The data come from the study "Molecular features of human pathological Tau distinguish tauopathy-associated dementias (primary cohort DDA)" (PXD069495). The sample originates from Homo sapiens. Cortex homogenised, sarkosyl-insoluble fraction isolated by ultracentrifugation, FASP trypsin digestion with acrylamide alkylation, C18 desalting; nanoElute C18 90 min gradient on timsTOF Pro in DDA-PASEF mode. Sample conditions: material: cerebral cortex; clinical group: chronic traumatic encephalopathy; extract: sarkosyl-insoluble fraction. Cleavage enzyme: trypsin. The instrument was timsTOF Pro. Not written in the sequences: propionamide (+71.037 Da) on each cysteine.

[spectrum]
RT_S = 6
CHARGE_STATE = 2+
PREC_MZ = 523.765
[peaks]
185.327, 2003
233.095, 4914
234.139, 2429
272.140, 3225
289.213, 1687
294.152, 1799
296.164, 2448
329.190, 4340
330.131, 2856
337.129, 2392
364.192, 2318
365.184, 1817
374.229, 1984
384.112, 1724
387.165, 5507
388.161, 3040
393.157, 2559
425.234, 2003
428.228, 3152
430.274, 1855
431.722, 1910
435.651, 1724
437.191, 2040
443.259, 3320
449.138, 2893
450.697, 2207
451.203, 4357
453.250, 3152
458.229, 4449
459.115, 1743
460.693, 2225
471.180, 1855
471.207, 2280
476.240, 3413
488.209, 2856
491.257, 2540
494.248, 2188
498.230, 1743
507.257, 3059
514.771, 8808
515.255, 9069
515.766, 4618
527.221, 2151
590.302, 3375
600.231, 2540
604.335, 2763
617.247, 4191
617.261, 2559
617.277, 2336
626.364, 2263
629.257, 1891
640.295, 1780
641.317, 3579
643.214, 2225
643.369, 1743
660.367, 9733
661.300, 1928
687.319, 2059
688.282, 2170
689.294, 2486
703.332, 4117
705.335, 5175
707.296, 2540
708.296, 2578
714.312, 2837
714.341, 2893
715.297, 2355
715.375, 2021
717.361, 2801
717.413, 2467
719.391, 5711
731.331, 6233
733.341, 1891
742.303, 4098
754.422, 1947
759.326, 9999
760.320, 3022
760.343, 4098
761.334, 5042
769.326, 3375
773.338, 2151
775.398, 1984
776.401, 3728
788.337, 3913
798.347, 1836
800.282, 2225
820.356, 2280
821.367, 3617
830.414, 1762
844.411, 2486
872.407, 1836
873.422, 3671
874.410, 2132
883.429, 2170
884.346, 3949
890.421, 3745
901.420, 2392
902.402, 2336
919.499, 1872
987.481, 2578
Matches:
1) RDDTEAAIR, probability 99%
Modified residues: none
Elemental formula: C41H71N15O17
Calculated mass: 1045.5152 Da
Intensity explained: 24%
Bonds covered: 8 of 8
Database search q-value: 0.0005
Source protein: Neurofilament medium polypeptide (NEFM, P07197)
Protein positions: 196-204
Taxon: Homo sapiens
Observed mass: 1045.515 Da
Peptide ends: one end was not made by the enzyme
Identified fragments: 272.140 b2+; 387.165 b3+; 430.274 y4+; 471.180 b4-NH3+; 488.209 b4+; 515.255 precursor-NH3++; 600.231 b5-NH3+; 617.247 b5+; 660.367 y6+; 688.282 b6+; 731.331 a7+; 742.303 b7-NH3+; 759.326 b7+; 775.398 y7+; 844.411 a8+; 872.407 b8+; 890.421 y8+